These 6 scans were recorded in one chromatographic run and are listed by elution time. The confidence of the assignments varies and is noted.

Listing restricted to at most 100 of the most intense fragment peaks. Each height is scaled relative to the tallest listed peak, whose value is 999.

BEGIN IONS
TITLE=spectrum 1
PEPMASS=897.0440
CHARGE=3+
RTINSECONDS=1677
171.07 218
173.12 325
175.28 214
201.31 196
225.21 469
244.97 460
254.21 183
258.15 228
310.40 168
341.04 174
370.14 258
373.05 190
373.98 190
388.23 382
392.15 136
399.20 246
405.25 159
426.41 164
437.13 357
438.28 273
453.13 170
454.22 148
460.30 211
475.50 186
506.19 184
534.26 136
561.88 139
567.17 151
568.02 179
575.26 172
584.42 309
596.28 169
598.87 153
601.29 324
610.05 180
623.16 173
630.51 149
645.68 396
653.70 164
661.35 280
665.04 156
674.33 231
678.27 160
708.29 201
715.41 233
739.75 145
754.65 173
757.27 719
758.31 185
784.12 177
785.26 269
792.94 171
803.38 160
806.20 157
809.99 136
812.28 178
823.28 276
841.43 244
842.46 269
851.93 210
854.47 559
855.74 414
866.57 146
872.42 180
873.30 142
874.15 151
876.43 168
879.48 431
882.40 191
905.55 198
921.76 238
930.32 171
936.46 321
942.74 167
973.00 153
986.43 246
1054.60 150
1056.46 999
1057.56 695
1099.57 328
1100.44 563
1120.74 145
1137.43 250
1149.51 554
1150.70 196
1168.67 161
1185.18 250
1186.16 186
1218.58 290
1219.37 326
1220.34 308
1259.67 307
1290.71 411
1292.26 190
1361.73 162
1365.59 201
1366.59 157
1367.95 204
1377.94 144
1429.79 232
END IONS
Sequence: KFDESTDYIC(cam)PM(ox)EPSDGVSDSHR isolated at M+1
Estimated probability: 99%
Modified residues: carbamidomethylation on C10 and oxidation on M12
Explained intensity: 28%
Marked peaks: 175.28 [y1] | 399.20 [y3] | 601.29 [y5] | 757.27 [y7] | 872.42 [y8] | 1056.46 [y10] | 1429.79 [y13] | 715.41 [y13^2] | 851.93 [y15^2] | 1149.51 [y20^2] | 708.29 [b6] | 823.28 [b7] | 986.43 [b8] | 1099.57 [b9] | 1259.67 [b10] | 630.51 [b10^2] | 854.47 [y22^3 or y8-H2O] | 758.31 [y7 M+1] | 1057.56 [y10 M+1]

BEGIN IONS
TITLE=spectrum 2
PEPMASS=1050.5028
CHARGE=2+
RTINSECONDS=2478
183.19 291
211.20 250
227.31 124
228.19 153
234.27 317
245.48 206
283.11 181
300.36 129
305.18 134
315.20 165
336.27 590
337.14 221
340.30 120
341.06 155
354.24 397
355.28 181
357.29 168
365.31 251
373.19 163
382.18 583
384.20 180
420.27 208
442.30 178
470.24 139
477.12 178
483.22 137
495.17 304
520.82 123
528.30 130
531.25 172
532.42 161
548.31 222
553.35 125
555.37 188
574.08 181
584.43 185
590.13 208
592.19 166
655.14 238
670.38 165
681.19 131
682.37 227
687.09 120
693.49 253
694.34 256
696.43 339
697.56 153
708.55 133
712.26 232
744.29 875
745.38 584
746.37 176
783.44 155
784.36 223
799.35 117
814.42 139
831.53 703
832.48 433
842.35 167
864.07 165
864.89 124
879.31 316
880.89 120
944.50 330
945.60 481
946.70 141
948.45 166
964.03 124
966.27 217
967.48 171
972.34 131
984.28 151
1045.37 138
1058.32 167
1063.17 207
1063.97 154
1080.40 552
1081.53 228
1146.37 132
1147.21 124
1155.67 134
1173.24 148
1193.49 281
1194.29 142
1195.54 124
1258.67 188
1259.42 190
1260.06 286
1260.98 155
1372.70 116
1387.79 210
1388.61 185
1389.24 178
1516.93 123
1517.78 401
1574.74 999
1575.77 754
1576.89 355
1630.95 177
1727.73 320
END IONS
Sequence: GGEEPIEESNILSPVQ(deam)DGTK
Estimated probability: 45%
Not ruled out: GGEEPIEESN(deam)ILSPVQDGTK (confidence 20%); something unlisted (confidence 35%)
Marked peaks, taking the likeliest candidate: 305.18 [y3] | 420.27 [y4] | 945.60 [y9] | 1517.78 [y14] | 1630.95 [y15] | 1727.73 [y16] | 373.19 [b4] | 470.24 [b5] | 712.26 [b7] | 531.25 [y5-H2O] | 814.42 [y8-H2O] | 694.34 [b7-H2O] | 442.30 [a5] | 555.37 [a6] | 1155.67 [b11 or y11-NH3] | 946.70 [y9 M+1]

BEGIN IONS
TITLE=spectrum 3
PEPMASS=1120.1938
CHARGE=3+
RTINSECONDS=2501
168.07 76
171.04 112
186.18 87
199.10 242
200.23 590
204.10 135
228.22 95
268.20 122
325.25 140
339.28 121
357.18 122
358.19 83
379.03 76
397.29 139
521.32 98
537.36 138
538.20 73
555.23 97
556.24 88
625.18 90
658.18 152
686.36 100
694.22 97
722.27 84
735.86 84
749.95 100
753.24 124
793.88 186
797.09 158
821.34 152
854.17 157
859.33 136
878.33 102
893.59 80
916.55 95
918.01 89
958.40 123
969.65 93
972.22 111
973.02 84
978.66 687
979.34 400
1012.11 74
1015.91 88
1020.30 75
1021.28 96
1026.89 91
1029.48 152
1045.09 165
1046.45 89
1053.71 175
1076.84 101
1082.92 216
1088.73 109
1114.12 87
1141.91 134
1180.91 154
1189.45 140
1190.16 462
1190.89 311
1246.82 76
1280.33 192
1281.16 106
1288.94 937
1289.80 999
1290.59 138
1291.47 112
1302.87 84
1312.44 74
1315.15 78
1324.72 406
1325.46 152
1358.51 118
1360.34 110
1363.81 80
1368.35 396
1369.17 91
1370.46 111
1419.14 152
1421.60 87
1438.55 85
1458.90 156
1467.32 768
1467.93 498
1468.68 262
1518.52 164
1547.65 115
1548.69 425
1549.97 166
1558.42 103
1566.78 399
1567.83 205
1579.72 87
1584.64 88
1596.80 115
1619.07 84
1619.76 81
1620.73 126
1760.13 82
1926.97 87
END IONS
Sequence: NLPTPTSAPTPGLAQ(deam)GVHAPSTC(cam)SYMEATASSR
Estimated probability: 65%
Not ruled out: something unlisted (confidence 35%)
Marked peaks: 521.32 [y5] | 1363.81 [y12] | 1547.65 [y14] | 878.33 [y16^2] | 1021.28 [y19^2] | 1141.91 [y22^2] | 1190.16 [y23^2] | 1288.94 [y25^2] | 1324.72 [y26^2] | 1368.35 [y27^2] | 1467.32 [y29^2] | 978.66 [y29^3] | 228.22 [b2] | 325.25 [b3] | 753.24 [b16^2] | 200.23 [a2]

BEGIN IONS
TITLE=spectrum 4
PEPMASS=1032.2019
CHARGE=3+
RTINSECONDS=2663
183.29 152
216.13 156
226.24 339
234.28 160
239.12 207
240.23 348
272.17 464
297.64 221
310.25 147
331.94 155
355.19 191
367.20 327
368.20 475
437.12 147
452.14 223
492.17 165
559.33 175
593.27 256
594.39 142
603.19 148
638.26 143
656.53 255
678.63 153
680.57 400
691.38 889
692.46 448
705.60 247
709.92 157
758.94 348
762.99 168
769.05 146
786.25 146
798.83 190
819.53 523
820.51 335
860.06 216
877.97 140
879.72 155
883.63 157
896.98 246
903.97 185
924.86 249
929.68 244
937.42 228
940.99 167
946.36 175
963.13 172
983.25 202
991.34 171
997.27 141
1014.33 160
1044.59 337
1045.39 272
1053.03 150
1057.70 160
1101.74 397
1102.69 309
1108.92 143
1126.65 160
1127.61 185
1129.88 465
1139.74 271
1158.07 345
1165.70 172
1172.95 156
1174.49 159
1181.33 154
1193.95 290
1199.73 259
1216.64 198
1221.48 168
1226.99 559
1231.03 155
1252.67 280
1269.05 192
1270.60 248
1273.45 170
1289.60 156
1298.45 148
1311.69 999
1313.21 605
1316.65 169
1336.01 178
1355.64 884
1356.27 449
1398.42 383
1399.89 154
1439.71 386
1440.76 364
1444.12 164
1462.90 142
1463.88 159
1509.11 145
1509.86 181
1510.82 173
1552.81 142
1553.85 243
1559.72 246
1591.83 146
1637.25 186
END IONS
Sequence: QQQPQVQYYQHLLQ(deam)PIGPQQPPPQPR
Estimated probability: 60%
Not ruled out: QQQPQVQYYQ(deam)HLLQPIGPQQPPPQPR (confidence 25%); QQQPQVQYYQHLLQPIGPQQPPPQPR isolated at M+1 (confidence 5%)
Marked peaks, taking the likeliest candidate: 272.17 [y2] | 297.64 [y5^2] | 691.38 [y6] | 819.53 [y7] | 1044.59 [y9] | 1101.74 [y10] | 1311.69 [y12] | 656.53 [y12^2] | 1553.85 [y14] | 1129.88 [y19^2] | 1355.64 [y23^2] | 940.99 [b15^2] | 239.12 [b2-H2O] | 367.20 [b3-H2O] | 368.20 [b3-NH3] | 593.27 [b5-NH3] | 883.63 [b14-H2O^2] | 692.46 [y6 M+1] | 820.51 [y7 M+1] | 1102.69 [y10 M+1]

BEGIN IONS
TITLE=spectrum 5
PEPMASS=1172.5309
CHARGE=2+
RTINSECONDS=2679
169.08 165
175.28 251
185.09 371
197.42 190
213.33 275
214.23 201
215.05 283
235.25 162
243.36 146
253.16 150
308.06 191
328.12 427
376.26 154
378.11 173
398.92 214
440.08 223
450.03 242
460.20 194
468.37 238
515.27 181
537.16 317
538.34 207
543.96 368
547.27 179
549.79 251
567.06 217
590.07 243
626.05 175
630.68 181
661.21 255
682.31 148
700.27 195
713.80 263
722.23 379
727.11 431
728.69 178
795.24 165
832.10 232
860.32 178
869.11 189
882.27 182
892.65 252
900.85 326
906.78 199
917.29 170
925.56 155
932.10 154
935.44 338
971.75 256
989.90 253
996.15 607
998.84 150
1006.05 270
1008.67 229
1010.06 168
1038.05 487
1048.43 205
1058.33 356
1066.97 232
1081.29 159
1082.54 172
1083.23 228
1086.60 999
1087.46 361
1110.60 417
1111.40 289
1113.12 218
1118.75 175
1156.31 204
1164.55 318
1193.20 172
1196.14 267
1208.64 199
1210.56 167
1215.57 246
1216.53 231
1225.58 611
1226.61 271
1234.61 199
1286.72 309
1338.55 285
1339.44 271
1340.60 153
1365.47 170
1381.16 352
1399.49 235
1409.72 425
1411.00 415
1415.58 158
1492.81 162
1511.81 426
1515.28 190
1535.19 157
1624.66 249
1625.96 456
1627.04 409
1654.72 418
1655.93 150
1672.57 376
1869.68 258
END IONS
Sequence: VIDFDENTALDDAEEESFRK isolated at M+1
Estimated probability: 50%
Not ruled out: VIDFDEN(deam)TALDDAEEESFRK (confidence 20%); something unlisted (confidence 30%)
Marked peaks, taking the likeliest candidate: 537.16 [y4] | 795.24 [y6] | 1110.60 [y9] | 1225.58 [y10] | 1338.55 [y11] | 1409.72 [y12] | 1624.66 [y14] | 1008.67 [y17^2] | 213.33 [b2] | 328.12 [b3] | 590.07 [b5] | 1118.75 [b10] | 1208.64 [y10-NH3] | 1492.81 [y13-H2O] | 917.29 [b8-NH3] | 1215.57 [b11-H2O] | 185.09 [a2] | 1111.40 [y9 M+1] | 1226.61 [y10 M+1] | 1339.44 [y11 M+1]

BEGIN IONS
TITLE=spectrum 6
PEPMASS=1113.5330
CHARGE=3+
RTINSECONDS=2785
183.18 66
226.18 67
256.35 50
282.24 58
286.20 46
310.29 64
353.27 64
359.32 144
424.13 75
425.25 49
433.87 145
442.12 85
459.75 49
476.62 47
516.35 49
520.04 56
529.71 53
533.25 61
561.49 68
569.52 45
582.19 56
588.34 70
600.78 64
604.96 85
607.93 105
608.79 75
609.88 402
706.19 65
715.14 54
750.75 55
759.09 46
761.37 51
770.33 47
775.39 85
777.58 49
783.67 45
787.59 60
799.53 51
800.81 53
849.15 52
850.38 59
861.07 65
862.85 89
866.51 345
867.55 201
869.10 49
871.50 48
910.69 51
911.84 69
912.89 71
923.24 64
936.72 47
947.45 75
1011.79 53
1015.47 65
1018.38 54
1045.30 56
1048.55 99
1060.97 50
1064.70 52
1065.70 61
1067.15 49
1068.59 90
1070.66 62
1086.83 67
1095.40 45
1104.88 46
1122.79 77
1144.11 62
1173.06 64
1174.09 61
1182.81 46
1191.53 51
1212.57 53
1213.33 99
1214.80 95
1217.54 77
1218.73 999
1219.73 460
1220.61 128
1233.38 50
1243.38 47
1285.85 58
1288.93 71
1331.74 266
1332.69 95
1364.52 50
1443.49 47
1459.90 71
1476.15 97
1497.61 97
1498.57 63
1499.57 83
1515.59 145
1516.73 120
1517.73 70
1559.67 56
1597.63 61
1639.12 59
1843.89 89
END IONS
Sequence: TSSDSALHTSVMN(deam)PSPQDTYPGPTPPSILPSR
Estimated probability: 20%
Not ruled out: TSSDSALHTSVMNPSPQ(deam)DTYPGPTPPSILPSR (confidence 15%); TSSDSALHTSVMNPSPQDTYPGPTPPSILPSR isolated at M+1 (confidence 5%); something unlisted (confidence 60%)
Marked peaks, taking the likeliest candidate: 359.32 [y3] | 866.51 [y8] | 433.87 [y8^2] | 1064.70 [y10] | 561.49 [y11^2] | 1218.73 [y12] | 1217.54 [b12] | 871.50 [b17^2] | 1060.97 [b20^2] | 1285.85 [b25^2] | 1068.59 [b11-H2O] | 867.55 [y8 M+1] | 1219.73 [y12 M+1]

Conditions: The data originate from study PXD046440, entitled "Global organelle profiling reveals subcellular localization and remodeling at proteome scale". Species in the dataset: Homo sapiens and Human coronavirus OC43. Sample details: strain: HEK293; material: cells. The proteins had been digested by trypsin. The fragmentation method was HCD, and the measurements were made on Orbitrap Fusion Lumos. Low-resolution MS/MS; allow 0.5 m/z on fragment masses.